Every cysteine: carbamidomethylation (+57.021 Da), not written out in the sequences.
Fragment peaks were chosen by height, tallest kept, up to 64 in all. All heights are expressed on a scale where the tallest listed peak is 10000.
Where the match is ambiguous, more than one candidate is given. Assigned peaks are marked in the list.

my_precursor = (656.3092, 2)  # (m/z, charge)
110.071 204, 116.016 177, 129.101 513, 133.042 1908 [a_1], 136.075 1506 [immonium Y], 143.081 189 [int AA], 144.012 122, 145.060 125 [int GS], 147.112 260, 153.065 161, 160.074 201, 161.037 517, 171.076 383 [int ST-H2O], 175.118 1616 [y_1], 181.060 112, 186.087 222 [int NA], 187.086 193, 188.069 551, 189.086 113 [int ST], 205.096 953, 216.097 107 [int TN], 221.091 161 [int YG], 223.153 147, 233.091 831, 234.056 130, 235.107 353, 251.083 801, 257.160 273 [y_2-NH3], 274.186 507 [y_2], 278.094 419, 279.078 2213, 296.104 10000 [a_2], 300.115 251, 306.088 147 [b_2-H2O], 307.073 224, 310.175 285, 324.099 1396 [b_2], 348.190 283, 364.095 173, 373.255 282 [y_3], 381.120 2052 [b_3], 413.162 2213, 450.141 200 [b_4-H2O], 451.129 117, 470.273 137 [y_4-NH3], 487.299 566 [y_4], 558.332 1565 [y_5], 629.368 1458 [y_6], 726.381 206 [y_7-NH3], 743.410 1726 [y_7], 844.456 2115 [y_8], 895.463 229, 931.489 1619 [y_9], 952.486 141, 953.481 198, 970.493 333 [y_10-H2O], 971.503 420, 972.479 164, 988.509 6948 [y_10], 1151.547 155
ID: CYGSTNAANVVR
Conf.: 99%
Formula: C53H86N18O19S
Calculated monoisotopic mass: 1310.6037 Da
Matched intensity: 73%
Bonds covered: 10 of 11
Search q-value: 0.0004
Order not shown by the fragments: C1-Y2

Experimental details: The protease here was trypsin. Spectra from Q Exactive. Fragments with a clear isotope pattern were recalculated as singly charged ions.